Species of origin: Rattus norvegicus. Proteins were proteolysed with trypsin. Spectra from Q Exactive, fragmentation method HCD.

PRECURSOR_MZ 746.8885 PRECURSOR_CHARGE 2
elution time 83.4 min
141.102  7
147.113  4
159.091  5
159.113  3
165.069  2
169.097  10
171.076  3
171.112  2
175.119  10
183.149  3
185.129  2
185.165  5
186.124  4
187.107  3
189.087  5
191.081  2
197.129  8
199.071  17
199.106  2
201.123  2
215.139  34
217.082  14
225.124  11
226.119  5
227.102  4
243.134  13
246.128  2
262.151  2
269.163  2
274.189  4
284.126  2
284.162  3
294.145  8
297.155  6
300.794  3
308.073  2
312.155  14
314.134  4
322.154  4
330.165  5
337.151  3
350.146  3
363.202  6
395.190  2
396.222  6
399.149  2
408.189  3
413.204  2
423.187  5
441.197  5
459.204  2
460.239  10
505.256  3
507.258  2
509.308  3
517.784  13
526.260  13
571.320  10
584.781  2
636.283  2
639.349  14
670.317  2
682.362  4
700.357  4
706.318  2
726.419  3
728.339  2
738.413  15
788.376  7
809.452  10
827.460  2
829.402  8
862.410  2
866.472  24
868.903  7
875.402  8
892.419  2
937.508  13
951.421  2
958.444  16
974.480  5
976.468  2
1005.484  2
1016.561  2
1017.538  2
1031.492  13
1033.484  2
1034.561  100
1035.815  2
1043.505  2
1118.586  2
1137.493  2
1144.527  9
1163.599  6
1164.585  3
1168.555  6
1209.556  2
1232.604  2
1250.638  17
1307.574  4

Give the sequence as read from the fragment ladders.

The precursor ion at m/z 746.8885 carries charge 2+, so its neutral mass is 1491.762 Da.

y series, read from the C-terminus, beginning at water plus a proton (19.018):
y1 175.119: +156.101 = R
y2 262.151: +87.032 = S
y3 363.202: +101.051 = T
y4 526.260: +163.058 = Y
y5 639.349: +113.089 = L/I
y6 738.413: +99.064 = V
y7 809.452: +71.039 = A
y8 866.472: +57.020 = G
y9 937.508: +71.036 = A
y10 1034.561: +97.053 = P
y11 1163.599: +129.038 = E
y12 1250.638: +87.039 = S
Gap between the last y ion and the whole peptide (MH+): 242.13 = a mass that would fit E + L/I, or K + N

From the N-terminus, the b series, with one proton (1.007) as its origin:
b2 243.134: +242.127 = a mass that would fit E + L/I, or K + N
b3 330.165: +87.031 = S
b4 459.204: +129.039 = E

From these steps alone: [242.127]SEPAGAVLYTSR. I and L are not distinguished.

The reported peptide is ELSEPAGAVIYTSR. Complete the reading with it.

- EL: calculated 242.127, observed 242.127
Calculated mass 1491.757 Da; observed 1491.762 Da.

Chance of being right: 0.99
Annotation:
141.102 internal PA-CO
169.097 internal PA
171.112 internal AV
175.119 y(1)
199.071 internal SE-H2O
199.106 internal EP-CO
201.123 internal LS
215.139 a(2)
217.082 internal SE
225.124 b(2)-H2O
226.119 internal PAG
227.102 internal EP
243.134 b(2)
262.151 y(2)
297.155 internal PAGA
312.155 b(3)-H2O
314.134 internal SEP
330.165 b(3)
363.202 y(3)
396.222 y(7)-H2O++
441.197 b(4)-H2O
459.204 b(4)
509.308 internal PAGAVI
517.784 y(10)++
526.260 y(4)
639.349 y(5)
682.362 y(13)++
738.413 y(6)
809.452 y(7)
866.472 y(8)
937.508 y(9)
1017.538 y(10)-NH3
1034.561 y(10)
1163.599 y(11)
1250.638 y(12)
Apparently also in the isolation window: TSGKPIAATM(ox)C(cam)IGPEGDLHGVSPGEC(cam)AVR, 4+, precursor 746.61. Ions: b(2) 189.087, y(2) 274.189, y(4) 505.256, y(7) 788.376, b(9) 827.460, y(8) 875.402, y(10) 1031.492, y(11) 1168.555